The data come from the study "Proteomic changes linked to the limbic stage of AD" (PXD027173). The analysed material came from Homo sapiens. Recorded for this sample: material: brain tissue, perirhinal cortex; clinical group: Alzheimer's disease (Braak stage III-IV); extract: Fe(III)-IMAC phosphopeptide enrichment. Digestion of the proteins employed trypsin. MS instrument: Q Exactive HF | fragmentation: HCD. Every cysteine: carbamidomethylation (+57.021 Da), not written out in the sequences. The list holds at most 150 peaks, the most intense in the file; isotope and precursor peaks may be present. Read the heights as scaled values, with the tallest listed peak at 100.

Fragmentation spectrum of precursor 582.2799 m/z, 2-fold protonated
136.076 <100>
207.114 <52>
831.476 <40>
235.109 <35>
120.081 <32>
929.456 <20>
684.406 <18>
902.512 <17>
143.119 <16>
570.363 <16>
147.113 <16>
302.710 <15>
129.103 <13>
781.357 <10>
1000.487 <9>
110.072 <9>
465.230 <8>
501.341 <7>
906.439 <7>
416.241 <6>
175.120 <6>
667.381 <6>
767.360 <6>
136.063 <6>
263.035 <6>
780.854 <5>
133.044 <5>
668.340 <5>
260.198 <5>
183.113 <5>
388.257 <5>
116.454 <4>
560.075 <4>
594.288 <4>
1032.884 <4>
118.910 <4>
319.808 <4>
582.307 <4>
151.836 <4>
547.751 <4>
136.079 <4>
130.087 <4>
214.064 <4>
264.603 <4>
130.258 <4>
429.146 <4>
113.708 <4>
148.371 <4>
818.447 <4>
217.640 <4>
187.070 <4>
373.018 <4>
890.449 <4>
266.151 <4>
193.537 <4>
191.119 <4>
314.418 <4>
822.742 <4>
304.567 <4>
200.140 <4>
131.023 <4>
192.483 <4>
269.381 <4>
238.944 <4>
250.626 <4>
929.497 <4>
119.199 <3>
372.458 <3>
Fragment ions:
y1 147.113
y2 260.198
y3 388.257
y4 501.341
y5 668.340
y7 929.456
y7²⁺ 465.230
y8 1000.487
b2 235.109
y1-H2O 129.103
y1-NH3 130.087
y5-H3PO4 570.363
y6-H3PO4 684.406
y7-H3PO4 831.476
y7-H3PO4²⁺ 416.241
y8-H3PO4 902.512
a2 207.114
immonium F 120.081
immonium Y 136.076
Interpretation: YAFNS[+79.9663]LQLK
Estimated confidence: 99%
Mods: phosphorylation on S5 | Molecular formula: C51H79N12O17P | Cleavages seen: 7 of 8 | Protein: Inositol polyphosphate-4-phosphatase type I A (INPP4A, Q96PE3) | Taxon: Homo sapiens | Measured neutral mass: 1162.545 Da